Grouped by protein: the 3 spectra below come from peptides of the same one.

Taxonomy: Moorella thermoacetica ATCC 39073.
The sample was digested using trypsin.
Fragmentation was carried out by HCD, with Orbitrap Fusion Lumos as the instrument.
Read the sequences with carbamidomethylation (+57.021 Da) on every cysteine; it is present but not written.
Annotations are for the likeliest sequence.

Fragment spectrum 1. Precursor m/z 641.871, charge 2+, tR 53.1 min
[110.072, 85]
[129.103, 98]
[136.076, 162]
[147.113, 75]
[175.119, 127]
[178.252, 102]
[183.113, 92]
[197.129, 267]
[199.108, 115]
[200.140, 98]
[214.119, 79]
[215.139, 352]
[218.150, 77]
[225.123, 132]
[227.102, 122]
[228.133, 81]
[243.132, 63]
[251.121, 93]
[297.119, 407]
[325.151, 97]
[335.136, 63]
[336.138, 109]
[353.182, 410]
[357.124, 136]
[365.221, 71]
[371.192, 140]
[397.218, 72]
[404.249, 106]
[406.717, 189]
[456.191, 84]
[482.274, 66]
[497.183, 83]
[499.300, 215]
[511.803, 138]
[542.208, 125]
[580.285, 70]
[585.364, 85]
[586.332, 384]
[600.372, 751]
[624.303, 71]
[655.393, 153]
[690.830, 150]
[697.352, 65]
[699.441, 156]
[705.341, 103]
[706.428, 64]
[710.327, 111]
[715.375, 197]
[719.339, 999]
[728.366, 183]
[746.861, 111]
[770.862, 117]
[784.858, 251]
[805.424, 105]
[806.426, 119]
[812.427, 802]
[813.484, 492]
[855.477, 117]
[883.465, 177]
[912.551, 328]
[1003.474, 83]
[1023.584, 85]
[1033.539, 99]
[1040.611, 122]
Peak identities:
y1-H2O	129.103
y1	147.113
y2-H2O	200.140
a2	215.139
y2	218.150
b2-H2O	225.123
b2	243.132
b3-H2O	353.182
b3	371.192
y4	404.249
y10-H2O²⁺	511.803
y6	600.372
y7	699.441
y8	813.484
y9	912.551
y10-NH3	1023.584
y10	1040.611
Putative peptide: EIQVNVPVSVAK - 0.99
Looks chimeric with: MFGVHRPPEGTGNGMIAPESPGGIR/4 at m/z 641.82, with y1 175.119, b3 336.138, y5 499.300, y6 586.332, y7 715.375, b6 728.366, y8 812.427, y9 883.465

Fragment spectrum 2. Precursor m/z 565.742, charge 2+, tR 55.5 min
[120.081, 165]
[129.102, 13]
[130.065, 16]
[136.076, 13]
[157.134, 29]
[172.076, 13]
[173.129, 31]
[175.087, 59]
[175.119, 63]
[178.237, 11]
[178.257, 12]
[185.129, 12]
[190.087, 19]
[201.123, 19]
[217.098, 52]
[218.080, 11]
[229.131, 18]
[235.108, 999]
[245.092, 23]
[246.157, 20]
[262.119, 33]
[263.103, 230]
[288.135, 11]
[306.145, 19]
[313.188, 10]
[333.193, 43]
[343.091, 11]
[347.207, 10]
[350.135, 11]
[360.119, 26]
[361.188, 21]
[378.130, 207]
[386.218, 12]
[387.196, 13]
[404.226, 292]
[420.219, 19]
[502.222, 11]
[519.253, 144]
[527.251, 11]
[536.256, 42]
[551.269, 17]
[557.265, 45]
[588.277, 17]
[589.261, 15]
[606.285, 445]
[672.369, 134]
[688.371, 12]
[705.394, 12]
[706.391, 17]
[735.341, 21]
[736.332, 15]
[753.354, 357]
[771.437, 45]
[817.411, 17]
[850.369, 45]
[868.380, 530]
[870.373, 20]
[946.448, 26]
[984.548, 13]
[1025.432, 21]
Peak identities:
imm(F)	120.081
y1	175.119
y2-NH3	229.131
a2	235.108
b2-H2O	245.092
y2	246.157
b2	263.103
y3	347.207
a3	350.135
b3-H2O	360.119
b3	378.130
y4-H2O	386.218
y4-NH3	387.196
y4	404.226
y5-NH3	502.222
y5	519.253
y6-H2O	588.277
y6-NH3	589.261
y6	606.285
y7-H2O	735.341
y7-NH3	736.332
y7	753.354
y8-H2O	850.369
y8	868.380
Putative peptide: DFDFSDGTAR - 0.99

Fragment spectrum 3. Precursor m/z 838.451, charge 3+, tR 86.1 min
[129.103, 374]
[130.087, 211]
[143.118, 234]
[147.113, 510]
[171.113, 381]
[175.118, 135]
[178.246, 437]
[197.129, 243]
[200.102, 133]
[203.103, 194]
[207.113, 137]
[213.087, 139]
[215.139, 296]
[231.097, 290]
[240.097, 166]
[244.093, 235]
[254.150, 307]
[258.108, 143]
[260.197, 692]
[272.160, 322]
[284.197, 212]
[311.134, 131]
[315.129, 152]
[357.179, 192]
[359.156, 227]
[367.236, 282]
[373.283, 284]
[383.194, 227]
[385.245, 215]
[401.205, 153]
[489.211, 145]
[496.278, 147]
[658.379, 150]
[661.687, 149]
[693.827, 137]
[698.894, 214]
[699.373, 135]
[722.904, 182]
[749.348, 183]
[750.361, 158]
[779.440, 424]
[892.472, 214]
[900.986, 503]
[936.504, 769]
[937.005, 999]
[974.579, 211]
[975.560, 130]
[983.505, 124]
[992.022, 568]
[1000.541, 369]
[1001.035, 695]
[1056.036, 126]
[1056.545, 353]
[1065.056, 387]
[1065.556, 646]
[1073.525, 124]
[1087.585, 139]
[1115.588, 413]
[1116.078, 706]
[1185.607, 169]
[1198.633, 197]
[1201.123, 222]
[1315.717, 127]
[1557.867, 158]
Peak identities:
y1-H2O	129.103
y1-NH3	130.087
a2	143.118
y1	147.113
b2	171.113
int. LT-H2O	197.129
int. QA	200.102
int. TE-CO	203.103
int. TE-H2O	213.087
int. LT	215.139
int. TE	231.097
int. EQ-H2O	240.097
int. QD	244.093
int. GLT-H2O	254.150
int. EQ	258.108
y2	260.197
int. GLT	272.160
b3	284.197
int. AQD	315.129
int. QDL	357.179
int. TEQ	359.156
b4-H2O	367.236
y3	373.283
b4	385.245
int. GLTE	401.205
int. PYNN	489.211
b5-H2O	496.278
y11²⁺	658.379
y12²⁺	722.904
y13²⁺	779.440
y15-NH3²⁺	892.472
y15²⁺	900.986
y16²⁺	936.504
y16²⁺ M+1	937.005
y17-NH3²⁺	992.022
y17²⁺	1000.541
y17²⁺ M+1	1001.035
y18-NH3²⁺	1056.545
y18²⁺	1065.056
y18²⁺ M+1	1065.556
y19²⁺	1115.588
y13	1557.867
Putative peptide: LGLTEQAQDLENARPYNNLLLK - 0.99

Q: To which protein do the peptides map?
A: SLH domain-containing protein (Moth_2341, Q2RG12).

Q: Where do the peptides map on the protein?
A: LGLTEQAQDLENARPYNNLLLK (184-205), EIQVNVPVSVAK (214-225), DFDFSDGTAR (249-258).

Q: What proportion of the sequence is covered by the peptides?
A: In residues: 44 of 554, or 8%.